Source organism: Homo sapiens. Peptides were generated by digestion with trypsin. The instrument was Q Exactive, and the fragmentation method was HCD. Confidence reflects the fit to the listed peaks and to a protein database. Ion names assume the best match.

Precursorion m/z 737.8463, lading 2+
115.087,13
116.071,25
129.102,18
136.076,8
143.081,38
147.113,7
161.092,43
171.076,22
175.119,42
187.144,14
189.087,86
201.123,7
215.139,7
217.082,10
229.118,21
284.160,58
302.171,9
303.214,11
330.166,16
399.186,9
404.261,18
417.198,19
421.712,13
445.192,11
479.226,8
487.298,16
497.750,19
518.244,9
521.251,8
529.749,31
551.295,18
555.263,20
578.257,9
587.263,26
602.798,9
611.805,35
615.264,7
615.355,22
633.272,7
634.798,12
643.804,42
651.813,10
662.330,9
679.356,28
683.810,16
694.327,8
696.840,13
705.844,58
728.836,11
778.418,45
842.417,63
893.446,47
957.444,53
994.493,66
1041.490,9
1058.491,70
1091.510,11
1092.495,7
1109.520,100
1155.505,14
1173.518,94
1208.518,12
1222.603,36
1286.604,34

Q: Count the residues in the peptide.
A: Length: 12 residues.

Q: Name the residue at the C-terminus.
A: R = arginine.

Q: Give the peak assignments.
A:
immonium Y: 136.076
a2: 161.092
b2-H2O: 171.076
y1: 175.119
internal TL-CO: 187.144
b2: 189.087
internal LD-CO: 201.123
internal TL: 215.139
internal DT: 217.082
internal LD: 229.118
b3-H2O: 284.160
b3: 302.171
y2: 303.214
internal TLD: 330.166
b4-H2O: 399.186
y3: 404.261
b4: 417.198
y6++: 421.712
internal LDTD: 445.192
y7++: 479.226
y4-CH4SO: 487.298
y8-CH4SO++: 497.750
b5: 518.244
y8++: 529.749
y4: 551.295
y9-CH4SO++: 555.263
y9-H2O++: 578.257
y9++: 587.263
y10-CH4SO++: 611.805
b6-H2O: 615.264
y5-CH4SO: 615.355
b6: 633.272
y10-H2O++: 634.798
y10++: 643.804
y5-NH3: 662.330
y5: 679.356
y11++: 694.327
parent-CH4SO++: 705.844
parent-H2O++: 728.836
y6-CH4SO: 778.418
y6: 842.417
y7-CH4SO: 893.446
y7: 957.444
y8-CH4SO: 994.493
y8: 1058.491
y9-CH4SO: 1109.520
y9-H2O: 1155.505
y9: 1173.518
y10-CH4SO: 1222.603
y10: 1286.604

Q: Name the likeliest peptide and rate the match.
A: STLDTDYQM(+15.99)TKR 99%

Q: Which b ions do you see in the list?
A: b2, b3, b4, b5 and b6.

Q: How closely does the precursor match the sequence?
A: Against the calculated m/z of 737.8458, the error is +0.7 ppm.

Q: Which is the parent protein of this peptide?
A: Adenosine deaminase (ADA, P00813), residues 302 to 313.